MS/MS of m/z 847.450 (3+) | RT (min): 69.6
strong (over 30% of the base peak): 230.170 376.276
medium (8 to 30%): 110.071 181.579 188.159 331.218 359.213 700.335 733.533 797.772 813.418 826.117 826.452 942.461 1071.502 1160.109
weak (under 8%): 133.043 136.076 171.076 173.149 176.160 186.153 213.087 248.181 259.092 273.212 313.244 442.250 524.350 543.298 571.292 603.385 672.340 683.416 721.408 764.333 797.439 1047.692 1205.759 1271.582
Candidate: [+229.1629]-EM[+15.9949]EELEEAEGTSNLK[+229.1629]K[+229.1629]
Probability: 0.90
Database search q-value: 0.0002 | Observed mass: 2539.328 Da | Order not shown by the fragments: M2-E4, L5-E9, G10-T11, S12-L14
Fragment ions: 230.170 is intact tag | 331.218 is a1 | 359.213 is b1 | 376.276 is y1 | 442.250 is b2-CH4SO | 524.350 is y5++ | 571.292 is b3-CH4SO | 603.385 is y7++ | 700.335 is b4-CH4SO | 733.533 is y2 | 764.333 is b4 | 813.418 is b5-CH4SO | 826.117 is p-CH4SO+++ | 826.452 is p-CH4SO+++ isotope | 942.461 is b6-CH4SO | 1047.692 is y5 | 1071.502 is b7-CH4SO | 1205.759 is y7 | 1271.582 is b9-CH4SO

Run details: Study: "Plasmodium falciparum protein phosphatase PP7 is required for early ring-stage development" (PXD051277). The sample was sourced from Plasmodium falciparum 3D7. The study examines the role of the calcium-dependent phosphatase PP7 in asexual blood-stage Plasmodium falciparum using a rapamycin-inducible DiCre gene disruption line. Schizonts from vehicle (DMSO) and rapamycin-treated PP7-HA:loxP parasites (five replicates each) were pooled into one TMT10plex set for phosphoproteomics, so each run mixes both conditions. Recorded for this sample: strain: 3D7 DiCre PP7-HA:loxP; material: schizonts (saponin-lysed parasite pellet); medium: RPMI 1640 with Albumax II in human erythrocytes; extract: SMOAC phosphopeptide enrichment, basic reversed-phase fractionation; tmt channels: vehicle (DMSO) vs rapamycin-induced PP7 disruption, 5 each; fraction: fraction 4. The sample was digested using trypsin. MS instrument: Orbitrap Eclipse | fragmentation: HCD.